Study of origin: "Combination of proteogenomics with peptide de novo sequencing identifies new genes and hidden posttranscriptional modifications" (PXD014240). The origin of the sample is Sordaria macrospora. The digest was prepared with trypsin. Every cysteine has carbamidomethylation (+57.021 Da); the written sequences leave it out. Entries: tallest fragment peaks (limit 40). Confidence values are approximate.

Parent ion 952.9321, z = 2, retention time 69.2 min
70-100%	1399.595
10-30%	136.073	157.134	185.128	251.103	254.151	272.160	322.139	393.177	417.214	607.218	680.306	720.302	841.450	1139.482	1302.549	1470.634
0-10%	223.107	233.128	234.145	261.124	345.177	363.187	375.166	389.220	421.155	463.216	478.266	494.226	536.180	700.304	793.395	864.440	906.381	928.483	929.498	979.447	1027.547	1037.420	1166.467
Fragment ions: 136.073 = imm(Y); 157.134 = a(2)+; 185.128 = b(2)+; 223.107 = int. SY-CO; 233.128 = int. PY-CO; 234.145 = y(2)+; 251.103 = int. SY; 254.151 = b(3)-H2O+; 261.124 = int. PY; 272.160 = b(3)+; 322.139 = int. SYA; 345.177 = y(3)-H2O+; 363.187 = y(3)+; 417.214 = b(4)-H2O+; 421.155 = int. PYC; 494.226 = y(4)+; 536.180 = int. PYCD; 607.218 = int. PYCDA; 680.306 = y(5)+; 700.304 = y(11)++; 720.302 = int. PYCDAI; 793.395 = y(6)+; 979.447 = y(8)+; 1139.482 = y(9)+; 1302.549 = y(10)+; 1399.595 = y(11)+; 1470.634 = y(12)+
Assignment: AISYAPYCDAIWMESK (99%)
Mods: only the fixed ones | Calculated monoisotopic mass: 1903.8485 Da | Error: +0.6 ppm | From protein: Isocitrate lyase (SMACR_04370, A0A8S8ZJP5) | Organism: Sordaria macrospora